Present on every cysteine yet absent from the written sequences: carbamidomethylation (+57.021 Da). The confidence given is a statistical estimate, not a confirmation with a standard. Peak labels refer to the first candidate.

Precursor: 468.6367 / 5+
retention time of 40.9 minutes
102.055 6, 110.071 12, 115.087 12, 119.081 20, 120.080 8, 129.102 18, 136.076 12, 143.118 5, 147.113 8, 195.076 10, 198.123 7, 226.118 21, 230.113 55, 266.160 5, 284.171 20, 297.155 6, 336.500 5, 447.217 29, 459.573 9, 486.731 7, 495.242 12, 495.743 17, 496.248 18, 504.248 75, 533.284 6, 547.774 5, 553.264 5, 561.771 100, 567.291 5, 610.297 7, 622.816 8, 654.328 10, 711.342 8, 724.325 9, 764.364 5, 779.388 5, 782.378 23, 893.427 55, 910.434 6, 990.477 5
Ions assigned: y(1) +K (147.11) | y(2) +H (284.17) | y(4) +PD (496.25) | y(5) +N (610.30) | y(6) +T (711.34) | y(7) +A (782.38) | y(8) +Q (910.43) | y(9)++ +P (504.25) | y(9)+++ (336.50) | b(2) +TQ (230.11) | b(10)++ (561.77) | b(14)++ (779.39) | y(1)-H2O (129.10) | y(2)-H2O (266.16) | y(7)-H2O (764.36) | y(9)-H2O++ (495.24) | b(9)-H2O (990.48) | b(9)-H2O++ (495.74) | internal QP-CO (198.12) | internal QP (226.12) | internal PQA (297.16) | Imm-E (102.06) | Imm-H (110.07)
Possible peptides:
#1 TQPGKEHVMNPLPQATNPDHK (confidence 0.99)
Mods: none; Elemental formula: C100H159N31O32S; Monoisotopic mass: 2338.1488 Da; Explained intensity: 67%; Observed mass: 2338.147 Da; Order not fixed by the main ion series: T1-Q2, P3-N10, P11-L12, P18-D19

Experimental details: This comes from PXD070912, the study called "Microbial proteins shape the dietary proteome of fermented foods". Proteolysis was carried out with trypsin. Measured on Orbitrap Exploris 480 (HCD).